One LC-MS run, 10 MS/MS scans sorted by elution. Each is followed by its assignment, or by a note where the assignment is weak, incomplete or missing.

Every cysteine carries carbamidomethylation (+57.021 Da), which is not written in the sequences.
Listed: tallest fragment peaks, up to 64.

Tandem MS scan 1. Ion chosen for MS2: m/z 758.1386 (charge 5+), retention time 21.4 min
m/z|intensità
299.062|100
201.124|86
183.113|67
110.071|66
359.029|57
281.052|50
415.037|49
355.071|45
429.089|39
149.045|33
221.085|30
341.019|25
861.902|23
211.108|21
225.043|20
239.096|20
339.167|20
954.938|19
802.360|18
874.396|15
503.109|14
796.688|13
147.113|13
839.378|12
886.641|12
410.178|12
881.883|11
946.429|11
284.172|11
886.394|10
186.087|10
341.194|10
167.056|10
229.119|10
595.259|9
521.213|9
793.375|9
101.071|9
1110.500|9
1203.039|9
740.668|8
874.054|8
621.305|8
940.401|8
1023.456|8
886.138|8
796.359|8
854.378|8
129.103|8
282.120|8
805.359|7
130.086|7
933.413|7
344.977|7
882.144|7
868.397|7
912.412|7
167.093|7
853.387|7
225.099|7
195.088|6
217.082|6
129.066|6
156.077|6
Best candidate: EVQGSHQGQTDSQGQSSHWHQTDRQGQSSQQ[Deamidated]GHK (0.25); alternatively EVQGSHQGQTDSQGQSSHWHQTDRQ[Deamidated]GQSSQQGHK (0.20); alternatively EVQGSHQGQTDSQGQSSHWHQTDRQGQSSQ[Deamidated]QGHK (0.20); alternatively EVQGSHQGQTDSQGQSSHWHQTDRQGQ[Deamidated]SSQQGHK (0.20); alternatively none of these (0.15)
The peaks do not settle the modification site.
Annotation for the first candidate: a2+ at 201.124, imm(H) at 110.071, y15++ at 861.902, b2-H2O+ at 211.108, b3-H2O+ at 339.167, y16++ at 954.938, y21+++ at 802.360, y23+++ isotope at 874.396, y1+ at 147.113, QGSH internal at 410.178, y16-NH3++ at 946.429, y2+ at 284.172, y3+ at 341.194, b2+ at 229.119, y14++ at 793.375, imm(Q) at 101.071, y19++ at 1110.500, y21++ at 1203.039, y19+++ at 740.668, y23+++ at 874.054, y11++ at 621.305, y9-NH3+ at 940.401, y17++ at 1023.456, y1-H2O+ at 129.103, GSH internal at 282.120, b8-H2O+ at 805.359, y1-NH3+ at 130.086, b9-H2O+ at 933.413, y24+++ at 912.412, y15-NH3++ at 853.387

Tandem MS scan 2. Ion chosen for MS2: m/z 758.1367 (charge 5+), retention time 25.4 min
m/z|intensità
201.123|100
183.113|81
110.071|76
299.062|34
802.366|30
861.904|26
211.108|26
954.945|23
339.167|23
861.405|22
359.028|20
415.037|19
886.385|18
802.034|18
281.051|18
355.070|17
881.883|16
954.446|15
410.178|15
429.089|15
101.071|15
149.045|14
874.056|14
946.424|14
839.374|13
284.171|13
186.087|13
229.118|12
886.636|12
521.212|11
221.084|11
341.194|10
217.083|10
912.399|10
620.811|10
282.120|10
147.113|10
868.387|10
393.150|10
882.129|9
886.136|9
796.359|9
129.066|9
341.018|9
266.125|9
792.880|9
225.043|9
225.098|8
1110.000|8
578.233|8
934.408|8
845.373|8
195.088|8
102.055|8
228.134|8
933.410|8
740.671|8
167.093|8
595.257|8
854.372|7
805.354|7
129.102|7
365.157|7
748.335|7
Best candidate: EVQGSHQGQTDSQGQ[Deamidated]SSHWHQTDRQGQSSQQGHK (0.30); alternatively EVQGSHQGQTDSQ[Deamidated]GQSSHWHQTDRQGQSSQQGHK (0.30); alternatively EVQGSHQGQ[Deamidated]TDSQGQSSHWHQTDRQGQSSQQGHK (0.20); alternatively none of these (0.20)
The peaks do not settle the modification site.
Annotation for the first candidate: a2+ at 201.123, imm(H) at 110.071, y21+++ at 802.366, y15++ isotope at 861.904, b2-H2O+ at 211.108, y16++ isotope at 954.945, b3-H2O+ at 339.167, y15++ at 861.405, y16++ at 954.446, QGSH internal at 410.178, imm(Q) at 101.071, y23+++ at 874.056, y2+ at 284.171, QG internal at 186.087, b2+ at 229.118, y3+ at 341.194, TD internal at 217.083, y24+++ at 912.399, y11++ at 620.811, GSH internal at 282.120, y1+ at 147.113, HQ internal at 266.125, y14++ at 792.880, SH internal at 225.098, y19++ at 1110.000, b9-NH3+ at 934.408, GH internal at 195.088, a1+ at 102.055, VQ internal at 228.134, b9-H2O+ at 933.410, GH-CO internal at 167.093, b8-H2O+ at 805.354, y1-H2O+ at 129.102, b7-H2O+ at 748.335

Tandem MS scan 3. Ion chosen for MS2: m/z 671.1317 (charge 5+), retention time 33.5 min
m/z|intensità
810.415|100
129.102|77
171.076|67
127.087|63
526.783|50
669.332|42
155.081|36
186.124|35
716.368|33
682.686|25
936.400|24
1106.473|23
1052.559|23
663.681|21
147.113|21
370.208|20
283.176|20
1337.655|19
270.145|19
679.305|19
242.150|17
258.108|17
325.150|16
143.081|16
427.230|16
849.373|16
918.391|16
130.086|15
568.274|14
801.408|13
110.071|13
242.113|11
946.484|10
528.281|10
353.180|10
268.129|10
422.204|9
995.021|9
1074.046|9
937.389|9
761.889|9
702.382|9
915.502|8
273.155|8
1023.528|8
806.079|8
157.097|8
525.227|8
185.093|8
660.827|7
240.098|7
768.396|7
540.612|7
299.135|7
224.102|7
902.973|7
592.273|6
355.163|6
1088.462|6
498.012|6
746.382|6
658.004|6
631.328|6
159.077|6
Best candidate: GPP[Oxidation]GPP[Oxidation]GSP[Oxidation]GSP[Oxidation]GVTGPSGKPGKP[Oxidation]GDHGRP[Oxidation]GQSGLK (0.70); alternatively none of these (0.30)
Annotation: y16++ at 810.415, y1-H2O+ at 129.102, P[Oxidation]G internal at 171.076, a2+ at 127.087, y10++ at 526.783, y13++ at 669.332, b2+ at 155.081, GK internal at 186.124, y22+++ at 716.368, y21+++ at 682.686, b11+ at 936.400, b13+ at 1106.473, y10+ at 1052.559, y20+++ at 663.681, y1+ at 147.113, PSGK internal at 370.208, GKP internal at 283.176, y13+ at 1337.655, P[Oxidation]GV internal at 270.145, b8+ at 679.305, KP[Oxidation] internal at 242.150, P[Oxidation]GS internal at 258.108, b4+ at 325.150, P[Oxidation]G-CO internal at 143.081, b10+ at 849.373, b11-H2O+ at 918.391, y1-NH3+ at 130.086, PGKP[Oxidation]GD internal at 568.274, y16-H2O++ at 801.408, imm(H) at 110.071, GPS internal at 242.113, y19++ at 946.484, b3+ at 268.129, b5+ at 422.204, y20++ at 995.021, y22++ at 1074.046, y15++ at 761.889, y7+ at 702.382, y9+ at 915.502, SGK internal at 273.155, y21++ at 1023.528, y25+++ at 806.079, GV internal at 157.097, P[Oxidation]GPP[Oxidation]GS internal at 525.227, PS internal at 185.093, P[Oxidation]GS-H2O internal at 240.098, y24+++ at 768.396, y16+++ at 540.612, P[Oxidation]GQ internal at 299.135, GPS-H2O internal at 224.102, y18++ at 902.973, b7+ at 592.273, PP[Oxidation]GS internal at 355.163, b13-H2O+ at 1088.462, y19+++ at 631.328, TG internal at 159.077

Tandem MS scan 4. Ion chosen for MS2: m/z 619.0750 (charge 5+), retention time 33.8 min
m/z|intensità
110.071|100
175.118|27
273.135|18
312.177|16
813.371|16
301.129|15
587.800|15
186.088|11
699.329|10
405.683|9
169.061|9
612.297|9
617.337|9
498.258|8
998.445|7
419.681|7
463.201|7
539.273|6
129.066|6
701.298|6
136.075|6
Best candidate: HYGQTGGHSLSSHQGQTDSQGQNSNWHR (0.90)
Mods: none | Molecular formula: C126H183N47O46 | Precursor error: -1.3 ppm | Backbone bonds with an ion: 11 of 27 | Source protein: Repetin (Rptn, P97347)
Annotation: imm(H) at 110.071, y1+ at 175.118, a2+ at 273.135, y2+ at 312.177, y6+ at 813.371, b2+ at 301.129, GQ internal at 186.088, y5+ at 699.329, y4+ at 612.297, y3+ at 498.258, y8+ at 998.445, b8++ at 419.681, b9++ at 463.201, b7+ at 701.298, imm(Y) at 136.075

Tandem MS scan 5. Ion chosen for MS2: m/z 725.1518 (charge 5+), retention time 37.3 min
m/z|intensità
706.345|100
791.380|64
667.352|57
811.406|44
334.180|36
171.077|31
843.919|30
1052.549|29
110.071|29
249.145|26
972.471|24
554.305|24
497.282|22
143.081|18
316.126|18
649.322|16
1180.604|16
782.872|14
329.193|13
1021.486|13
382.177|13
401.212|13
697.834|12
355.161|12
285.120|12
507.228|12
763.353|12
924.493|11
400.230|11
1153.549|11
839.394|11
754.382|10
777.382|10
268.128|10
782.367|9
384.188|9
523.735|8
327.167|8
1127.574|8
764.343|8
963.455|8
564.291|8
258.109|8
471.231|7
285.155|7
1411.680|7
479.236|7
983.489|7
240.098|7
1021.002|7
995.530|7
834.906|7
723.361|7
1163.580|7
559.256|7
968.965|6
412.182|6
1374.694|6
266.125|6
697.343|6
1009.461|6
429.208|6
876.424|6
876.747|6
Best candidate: GSNGIKGH[Oxidation]RGFP[Oxidation]GNP[Oxidation]GPP[Oxidation]GSP[Oxidation]GAAGHQGAIGSP[Oxidation]GPAGPR (0.40); alternatively none of these (0.60)
Annotation: b14++ at 706.345, b16++ at 791.380, y7+ at 667.352, y9+ at 811.406, y7++ at 334.180, P[Oxidation]G internal at 171.077, y19++ at 843.919, y12+ at 1052.549, imm(H) at 110.071, y5++ at 249.145, y22++ at 972.471, y6+ at 554.305, y5+ at 497.282, AA internal at 143.081, b4+ at 316.126, b13++ at 649.322, y13+ at 1180.604, b16-NH3++ at 782.872, y3+ at 329.193, a5+ at 401.212, b14-NH3++ at 697.834, PP[Oxidation]GS internal at 355.161, P[Oxidation]GN internal at 285.120, P[Oxidation]GAAGH internal at 507.228, y10+ at 924.493, y4+ at 400.230, y8+ at 754.382, P[Oxidation]GP internal at 268.128, b16-H2O++ at 782.367, b8++ at 384.188, b11+ at 1127.574, y22-H2O++ at 963.455, b11++ at 564.291, P[Oxidation]GS internal at 258.109, b14+++ at 471.231, NGI internal at 285.155, b14+ at 1411.680, P[Oxidation]GS-H2O internal at 240.098, y23++ at 1021.002, y11+ at 995.530, y19-H2O++ at 834.906, y16++ at 723.361, y13-NH3+ at 1163.580, b5-NH3+ at 412.182, y15+ at 1374.694, HQ internal at 266.125, b14-H2O++ at 697.343, b5+ at 429.208

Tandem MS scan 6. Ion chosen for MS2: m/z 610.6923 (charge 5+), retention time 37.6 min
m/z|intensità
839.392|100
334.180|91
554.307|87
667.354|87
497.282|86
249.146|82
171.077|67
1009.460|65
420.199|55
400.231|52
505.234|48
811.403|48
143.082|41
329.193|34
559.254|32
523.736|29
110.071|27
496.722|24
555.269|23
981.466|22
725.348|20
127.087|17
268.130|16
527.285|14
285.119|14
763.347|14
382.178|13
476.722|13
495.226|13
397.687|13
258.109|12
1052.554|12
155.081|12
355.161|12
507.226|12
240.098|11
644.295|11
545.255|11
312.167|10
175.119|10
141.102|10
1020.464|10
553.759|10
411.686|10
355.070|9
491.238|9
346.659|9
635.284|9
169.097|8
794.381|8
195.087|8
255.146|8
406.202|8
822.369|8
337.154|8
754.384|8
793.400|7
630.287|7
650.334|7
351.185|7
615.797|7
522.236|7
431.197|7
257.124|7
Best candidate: GHRGFP[Oxidation]GNP[Oxidation]GPP[Oxidation]GSP[Oxidation]GAAGHQGAIGSP[Oxidation]GPAGPR (0.70); alternatively none of these (0.30)
Annotation: b8+ at 839.392, y7++ at 334.180, y6+ at 554.307, y7+ at 667.354, y5+ at 497.282, y5++ at 249.146, P[Oxidation]G internal at 171.077, b10+ at 1009.460, b8++ at 420.199, y4+ at 400.231, b10++ at 505.234, y9+ at 811.403, AA internal at 143.082, y3+ at 329.193, b18+++ at 559.254, imm(H) at 110.071, b10-NH3++ at 496.722, a10+ at 981.466, b7+ at 725.348, GP-CO internal at 127.087, P[Oxidation]GP internal at 268.130, P[Oxidation]GN internal at 285.119, b9++ at 476.722, P[Oxidation]GS internal at 258.109, y12+ at 1052.554, GP internal at 155.081, PP[Oxidation]GS internal at 355.161, P[Oxidation]GS-H2O internal at 240.098, y3-NH3+ at 312.167, y1+ at 175.119, PA-CO internal at 141.102, b11++ at 553.759, b8-NH3++ at 411.686, PA internal at 169.097, y9-NH3+ at 794.381, b2+ at 195.087, y2-NH3+ at 255.146, y9++ at 406.202, b8-NH3+ at 822.369, b10+++ at 337.154, y8+ at 754.384, y9-H2O+ at 793.400, b13-NH3++ at 630.287, b3+ at 351.185, QGA internal at 257.124

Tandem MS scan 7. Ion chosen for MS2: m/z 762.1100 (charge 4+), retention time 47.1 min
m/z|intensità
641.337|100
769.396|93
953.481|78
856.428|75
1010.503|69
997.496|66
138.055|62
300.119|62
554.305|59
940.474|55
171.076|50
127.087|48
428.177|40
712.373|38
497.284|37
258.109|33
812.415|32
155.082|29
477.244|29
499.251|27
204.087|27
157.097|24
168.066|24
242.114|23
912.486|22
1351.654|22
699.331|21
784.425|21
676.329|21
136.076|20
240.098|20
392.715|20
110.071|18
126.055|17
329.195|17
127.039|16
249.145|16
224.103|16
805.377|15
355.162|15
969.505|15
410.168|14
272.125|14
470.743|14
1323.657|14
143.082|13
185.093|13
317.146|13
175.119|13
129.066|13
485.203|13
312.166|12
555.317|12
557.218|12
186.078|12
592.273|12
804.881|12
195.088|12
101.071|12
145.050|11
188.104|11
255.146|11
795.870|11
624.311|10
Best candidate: GHRGFSGLQGPP[Oxidation]GSP[Oxidation]GSP[Oxidation]GEQGPSGASGPAGPR (0.65); alternatively none of these (0.35)
Annotation: y7+ at 641.337, y9+ at 769.396, y11+ at 953.481, y10+ at 856.428, y12+ at 1010.503, b10+ at 997.496, P[Oxidation]GE internal at 300.119, y6+ at 554.305, b9+ at 940.474, P[Oxidation]G internal at 171.076, GP-CO internal at 127.087, P[Oxidation]GEQ internal at 428.177, y8+ at 712.373, y5+ at 497.284, EQ internal at 258.109, b8+ at 812.415, GP internal at 155.082, y11++ at 477.244, b10++ at 499.251, PS-CO internal at 157.097, GPS internal at 242.114, a9+ at 912.486, b14+ at 1351.654, b7+ at 699.331, a8+ at 784.425, b14++ at 676.329, EQ-H2O internal at 240.098, imm(H) at 110.071, y3+ at 329.195, y5++ at 249.145, GPS-H2O internal at 224.103, b17++ isotope at 805.377, PP[Oxidation]GS internal at 355.162, a10+ at 969.505, b9++ at 470.743, a14+ at 1323.657, P[Oxidation]G-CO internal at 143.082, PS internal at 185.093, y1+ at 175.119, GA internal at 129.066, P[Oxidation]GEQG internal at 485.203, y3-NH3+ at 312.166, P[Oxidation]GSP[Oxidation]GE internal at 557.218, b17++ at 804.881, b2+ at 195.088, imm(Q) at 101.071, y2-NH3+ at 255.146, b17-H2O++ at 795.870

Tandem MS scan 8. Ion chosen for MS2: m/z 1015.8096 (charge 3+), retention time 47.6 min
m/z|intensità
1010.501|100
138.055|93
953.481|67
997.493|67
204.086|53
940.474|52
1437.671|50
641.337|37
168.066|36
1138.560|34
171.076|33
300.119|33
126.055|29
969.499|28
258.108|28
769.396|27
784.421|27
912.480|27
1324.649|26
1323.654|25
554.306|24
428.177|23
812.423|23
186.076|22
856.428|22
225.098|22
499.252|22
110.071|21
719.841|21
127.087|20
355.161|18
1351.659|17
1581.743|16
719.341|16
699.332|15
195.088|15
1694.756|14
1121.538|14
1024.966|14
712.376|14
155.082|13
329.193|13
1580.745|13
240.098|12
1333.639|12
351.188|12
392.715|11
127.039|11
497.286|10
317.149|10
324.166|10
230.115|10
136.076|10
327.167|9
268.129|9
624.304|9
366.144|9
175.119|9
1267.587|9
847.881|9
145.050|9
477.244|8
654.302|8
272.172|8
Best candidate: GHRGFSGLQGPP[Oxidation]GSP[Oxidation]GSP[Oxidation]GEQGPSGASGPAGPR (0.65); alternatively none of these (0.35)
Annotation: y12+ at 1010.501, y11+ at 953.481, b10+ at 997.493, b9+ at 940.474, y16+ at 1437.671, y7+ at 641.337, y13+ at 1138.560, P[Oxidation]G internal at 171.076, P[Oxidation]GE internal at 300.119, a10+ at 969.499, EQ internal at 258.108, y9+ at 769.396, a8+ at 784.421, a9+ at 912.480, a14+ isotope at 1324.649, a14+ at 1323.654, y6+ at 554.306, P[Oxidation]GEQ internal at 428.177, b8+ at 812.423, y10+ at 856.428, b10++ at 499.252, imm(H) at 110.071, y16++ isotope at 719.841, GP-CO internal at 127.087, PP[Oxidation]GS internal at 355.161, b14+ at 1351.659, y18+ at 1581.743, y16++ at 719.341, b7+ at 699.332, b2+ at 195.088, y19+ at 1694.756, y13-NH3+ at 1121.538, y23++ at 1024.966, y8+ at 712.376, GP internal at 155.082, y3+ at 329.193, EQ-H2O internal at 240.098, b14-H2O+ at 1333.639, b3+ at 351.188, y5+ at 497.286, EQ-CO internal at 230.115, GPP[Oxidation] internal at 268.129, b6-H2O+ at 624.304, y1+ at 175.119, y19++ at 847.881, y11++ at 477.244, y15-NH3++ at 654.302, y2+ at 272.172

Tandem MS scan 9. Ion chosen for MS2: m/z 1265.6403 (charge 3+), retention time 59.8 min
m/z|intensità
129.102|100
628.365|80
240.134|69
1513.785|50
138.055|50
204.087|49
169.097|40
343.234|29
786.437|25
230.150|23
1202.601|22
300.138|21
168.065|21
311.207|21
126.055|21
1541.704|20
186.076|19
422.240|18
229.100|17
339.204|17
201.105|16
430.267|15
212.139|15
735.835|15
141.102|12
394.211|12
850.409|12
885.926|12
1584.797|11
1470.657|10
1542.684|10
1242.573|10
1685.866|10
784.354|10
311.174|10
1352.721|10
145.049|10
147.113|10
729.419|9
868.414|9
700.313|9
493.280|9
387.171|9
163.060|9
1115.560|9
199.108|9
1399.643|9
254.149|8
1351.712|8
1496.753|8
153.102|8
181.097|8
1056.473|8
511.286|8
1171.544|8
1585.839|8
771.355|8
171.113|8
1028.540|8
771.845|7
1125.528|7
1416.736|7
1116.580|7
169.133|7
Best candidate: TKPMASVSNAHTSSTQAAPAAVTAPTLSSNQGTPTSPVK as its M+1 isotope (0.90)
Mods: none | Molecular formula: C159H265N47O58S | Backbone bonds with an ion: 16 of 38 | Source protein: Protein phosphatase 1 regulatory subunit 12A (Ppp1r12a, Q9DBR7)
Annotation: y1-H2O+ at 129.102, y6+ at 628.365, AAP internal at 240.134, y15+ at 1513.785, y3+ at 343.234, y8+ at 786.437, b2+ at 230.150, y12+ at 1202.601, PMA internal at 300.138, PAAV internal at 339.204, y4+ at 430.267, b2-H2O+ at 212.139, b17++ at 850.409, b18++ at 885.926, y17+ at 1685.866, AAPA internal at 311.174, y1+ at 147.113, y7+ at 729.419, PMAS internal at 387.171, y11+ at 1115.560, y31++ at 1496.753, PAAVTA internal at 511.286, y10+ at 1028.540, y14+ at 1416.736

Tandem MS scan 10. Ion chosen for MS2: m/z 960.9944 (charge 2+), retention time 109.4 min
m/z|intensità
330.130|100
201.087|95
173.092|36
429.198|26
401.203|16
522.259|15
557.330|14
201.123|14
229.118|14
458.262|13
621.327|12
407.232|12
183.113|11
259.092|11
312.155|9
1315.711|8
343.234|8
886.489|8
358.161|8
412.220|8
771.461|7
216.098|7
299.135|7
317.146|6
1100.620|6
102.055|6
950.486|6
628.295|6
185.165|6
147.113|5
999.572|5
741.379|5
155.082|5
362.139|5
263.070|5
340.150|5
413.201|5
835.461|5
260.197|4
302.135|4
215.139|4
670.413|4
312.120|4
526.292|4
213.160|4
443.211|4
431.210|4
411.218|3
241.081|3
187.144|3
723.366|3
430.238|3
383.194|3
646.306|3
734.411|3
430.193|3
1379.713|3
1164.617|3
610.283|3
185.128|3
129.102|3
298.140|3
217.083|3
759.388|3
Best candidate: AEEVISQTIDTIVDM[Oxidation]IK (0.99)
Mods: oxidation on M15 | Molecular formula: C82H141N19O31S | Precursor error: -1.0 ppm | Backbone bonds with an ion: 13 of 16 | Source protein: Collagen alpha-1(VI) chain (Col6a1, Q04857)
Annotation: b3+ at 330.130, b2+ at 201.087, a2+ at 173.092, b4+ at 429.198, a4+ at 401.203, y4+ at 522.259, y5-CH4SO+ at 557.330, IS internal at 201.123, EV internal at 229.118, y4-CH4SO+ at 458.262, y5+ at 621.327, y3+ at 407.232, IS-H2O internal at 183.113, EE internal at 259.092, y12-CH4SO+ at 1315.711, y3-CH4SO+ at 343.234, y8-CH4SO+ at 886.489, EEV internal at 358.161, y7-CH4SO+ at 771.461, SQ internal at 216.098, SQT-H2O internal at 299.135, SQT internal at 317.146, y10-CH4SO+ at 1100.620, imm(E) at 102.055, y8+ at 950.486, VI-CO internal at 185.165, y1+ at 147.113, y9-CH4SO+ at 999.572, VDM[Oxidation] internal at 362.139, DM[Oxidation] internal at 263.070, EEV-H2O internal at 340.150, y7+ at 835.461, y2+ at 260.197, a3+ at 302.135, TI internal at 215.139, y6-CH4SO+ at 670.413, b3-H2O+ at 312.120, VI internal at 213.160, EE-H2O internal at 241.081, TI-CO internal at 187.144, y6+ at 734.411, y12+ at 1379.713, y10+ at 1164.617, y1-H2O+ at 129.102, DT internal at 217.083

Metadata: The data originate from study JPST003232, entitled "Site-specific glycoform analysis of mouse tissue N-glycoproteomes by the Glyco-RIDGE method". Sample origin: Mus musculus. Recorded for this sample: material: stomach. Proteins were cut into peptides with trypsin. Instrument = LTQ Orbitrap Velos.